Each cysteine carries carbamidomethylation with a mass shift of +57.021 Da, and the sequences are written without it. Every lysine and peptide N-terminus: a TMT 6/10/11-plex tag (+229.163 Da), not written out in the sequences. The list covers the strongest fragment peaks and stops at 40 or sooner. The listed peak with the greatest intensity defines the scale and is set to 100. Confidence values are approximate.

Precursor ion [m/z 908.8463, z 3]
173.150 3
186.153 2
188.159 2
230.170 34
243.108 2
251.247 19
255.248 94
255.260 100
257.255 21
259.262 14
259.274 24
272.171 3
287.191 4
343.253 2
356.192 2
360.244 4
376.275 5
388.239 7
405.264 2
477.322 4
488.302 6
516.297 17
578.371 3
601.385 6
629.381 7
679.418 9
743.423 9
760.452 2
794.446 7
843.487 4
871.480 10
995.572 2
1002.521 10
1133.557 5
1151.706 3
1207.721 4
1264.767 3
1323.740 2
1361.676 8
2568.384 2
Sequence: GTQLNQMMIDVLKDTTTK
Confidence in the match: 0.99
Modifications: only the fixed ones; Formula: C109[13C]12H209N26[15N]3O36S2; Calculated mass: 2723.5170 Da; Intensity explained: 35%; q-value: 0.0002; Species: Mytilus galloprovincialis
Assignments: 230.170 -> tag ion, 287.191 -> b1+, 356.192 -> internal-QLN, 360.244 -> a2+, 376.275 -> y1+, 388.239 -> b2+, 477.322 -> y2+, 488.302 -> a3+, 516.297 -> b3+, 578.371 -> y3+, 601.385 -> a4+, 629.381 -> b4+, 679.418 -> y4+, 743.423 -> b5+, 794.446 -> y5+, 843.487 -> a6+, 871.480 -> b6+, 1002.521 -> b7+, 1133.557 -> b8+, 1151.706 -> y6+, 1361.676 -> b10+

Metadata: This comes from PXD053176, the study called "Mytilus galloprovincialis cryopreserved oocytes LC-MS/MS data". The sample comes from Mytilus galloprovincialis. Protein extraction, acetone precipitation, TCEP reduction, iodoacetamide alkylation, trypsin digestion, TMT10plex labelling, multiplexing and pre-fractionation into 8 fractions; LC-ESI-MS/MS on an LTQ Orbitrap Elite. Recorded for this sample: material: oocytes; multiplexed conditions: seawater control, DMSO 1.5 M, ethylene glycol 1.5 M, each cryoprotectant with flash freezing or monitored slow freezing; fraction: 7. The digest was prepared with trypsin. For these measurements the instrument was LTQ Orbitrap Elite.